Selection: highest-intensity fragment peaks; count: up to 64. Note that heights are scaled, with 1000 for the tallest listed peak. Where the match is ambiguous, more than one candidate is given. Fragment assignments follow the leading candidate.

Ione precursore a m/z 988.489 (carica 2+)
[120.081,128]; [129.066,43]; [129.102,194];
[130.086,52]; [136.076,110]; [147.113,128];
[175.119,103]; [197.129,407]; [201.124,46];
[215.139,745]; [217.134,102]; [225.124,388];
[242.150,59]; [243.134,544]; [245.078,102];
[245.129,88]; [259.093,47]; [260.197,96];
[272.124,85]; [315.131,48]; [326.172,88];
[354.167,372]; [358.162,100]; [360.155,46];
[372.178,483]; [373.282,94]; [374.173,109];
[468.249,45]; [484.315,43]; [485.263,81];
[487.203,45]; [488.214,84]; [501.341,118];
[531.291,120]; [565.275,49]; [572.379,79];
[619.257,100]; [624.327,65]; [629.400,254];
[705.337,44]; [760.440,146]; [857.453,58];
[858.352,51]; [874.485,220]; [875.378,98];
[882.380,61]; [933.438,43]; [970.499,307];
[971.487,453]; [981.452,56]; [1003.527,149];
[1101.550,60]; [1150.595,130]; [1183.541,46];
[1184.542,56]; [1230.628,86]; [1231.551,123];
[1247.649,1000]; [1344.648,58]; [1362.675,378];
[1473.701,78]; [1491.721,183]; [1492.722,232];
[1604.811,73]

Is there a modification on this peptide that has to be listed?
Yes, the peptide bears deamidation on N6.

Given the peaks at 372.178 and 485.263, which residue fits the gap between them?
The separation is 113.085, consistent with leucine or isoleucine (L/I) at residue mass 113.084.

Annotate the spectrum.
147.113: y1
260.197: y2
373.282: y3
501.341: y4
572.379: y5
629.400: y6
760.440: y7
874.485: y8
1003.527: y9
1150.595: y10
1247.649: y11
624.327: y11++
1362.675: y12
1491.721: y13
1604.811: y14
243.134: b2
372.178: b3
485.263: b4
129.102: y1-H2O
130.086: y1-NH3
484.315: y4-NH3
857.453: y8-NH3
1230.628: y11-NH3
1473.701: y13-H2O
225.124: b2-H2O
354.167: b3-H2O
215.139: a2
129.066: internal GA
217.134: internal PF-CO
242.150: internal QL
245.078: internal EN(deam)
245.129: internal PF
358.162: internal LEN(deam)
360.155: internal N(deam)PF
374.173: internal PFE
487.203: internal ELEN(deam)
488.214: internal PFEN
619.257: internal PFENM
120.081: Imm-F
1492.722: y13 isotope

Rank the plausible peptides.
{"EIELEN(deam)PFENMGAQLLK": "99%"}

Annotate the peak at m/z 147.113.
At m/z 147.113 the ion is y1, which denotes the last residue (K), charge 1+.

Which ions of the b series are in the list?
b2, b3 and b4.